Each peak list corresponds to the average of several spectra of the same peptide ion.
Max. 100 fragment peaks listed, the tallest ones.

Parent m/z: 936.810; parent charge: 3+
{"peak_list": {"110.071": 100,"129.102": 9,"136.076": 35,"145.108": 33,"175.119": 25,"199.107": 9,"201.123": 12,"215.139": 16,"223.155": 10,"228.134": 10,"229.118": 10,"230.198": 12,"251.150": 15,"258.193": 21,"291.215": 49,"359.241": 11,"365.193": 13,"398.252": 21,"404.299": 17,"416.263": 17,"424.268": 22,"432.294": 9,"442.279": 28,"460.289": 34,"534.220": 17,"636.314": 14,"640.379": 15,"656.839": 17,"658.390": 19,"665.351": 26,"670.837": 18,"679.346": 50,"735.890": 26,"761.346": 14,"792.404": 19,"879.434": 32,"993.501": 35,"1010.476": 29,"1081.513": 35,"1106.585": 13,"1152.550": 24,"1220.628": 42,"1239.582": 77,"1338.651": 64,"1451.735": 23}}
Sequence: (+144.10)-LTTPTYGDLNHLVSAAMSGVTC(+57.02)SLR
Probability correct: 99%
Competing matches: none
Monoisotopic mass: 2807.4068 Da; Intensity explained: 82%; Protein match: Tubulin beta chain (PF10_0084, Q7KQL5); Location: 217-241; Protein's organism: Plasmodium falciparum
Assignments: y1 (175.119); y5 (636.314); y7 (792.404); y8 (879.434); y9 (1010.476); y10 (1081.513); y11 (1152.550); y12 (1239.582); y13 (1338.651); y14 (1451.735); b1 (258.193); b2 (359.241); b3 (460.289); b5 (658.390); b8 (993.501); b9 (1106.585); b10 (1220.628); b11 2+ (679.346); b12 2+ (735.890); b3-H2O (442.279); b5-H2O (640.379); b11-NH3 2+ (670.837); a1 (230.198); a3 (432.294); internal TP (199.107); internal VT (201.123); internal HL-CO (223.155); internal LN (228.134); internal DL (229.118); internal HL (251.150); internal LNH (365.193); internal PTYGD (534.220); imm(H) (110.071); imm(Y) (136.076); cleaved tag (145.108)

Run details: Species sampled: Plasmodium falciparum. Fragmentation = HCD.